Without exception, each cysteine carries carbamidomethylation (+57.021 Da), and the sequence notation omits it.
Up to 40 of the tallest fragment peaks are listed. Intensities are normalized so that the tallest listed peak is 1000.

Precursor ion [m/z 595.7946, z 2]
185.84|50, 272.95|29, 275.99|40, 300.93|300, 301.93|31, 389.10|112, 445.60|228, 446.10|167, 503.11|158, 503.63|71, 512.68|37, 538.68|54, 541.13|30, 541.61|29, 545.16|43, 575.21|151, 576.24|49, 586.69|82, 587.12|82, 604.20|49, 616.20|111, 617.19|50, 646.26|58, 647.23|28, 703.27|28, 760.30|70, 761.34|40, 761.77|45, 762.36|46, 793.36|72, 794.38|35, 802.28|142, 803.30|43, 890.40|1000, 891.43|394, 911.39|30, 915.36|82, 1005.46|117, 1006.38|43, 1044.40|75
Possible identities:
- GGADPFAWIEK	99%
Theoretical neutral mass: 1189.5768 Da | Mass error: -1.8 ppm
Fragment annotation: {"y7": 890.40, "y7 isotope": 891.43, "b4": 300.93, "y7^2+": 445.60, "y8^2+": 503.11, "y4": 575.21, "b8": 802.28, "y8": 1005.46, "y3": 389.10, "b7": 616.20, "b9": 915.36, "parent-H2O^2+": 586.69, "b10": 1044.40, "y6": 793.36, "y5": 646.26, "y9^2+": 538.68, "b7 isotope": 617.19, "y4 isotope": 576.24, "y8 isotope": 1006.38, "b6": 545.16, "b8 isotope": 803.30, "y2": 275.99, "y6 isotope": 794.38, "y5 isotope": 647.23}

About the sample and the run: Sample from Rhizobium cf. leguminosarum. Sample conditions: material: whole cell lysate; treatment: sulfoquinovose. Digestion: trypsin. Setup: LTQ Orbitrap Elite, CID. Expect fragment mass errors of up to 0.5 m/z.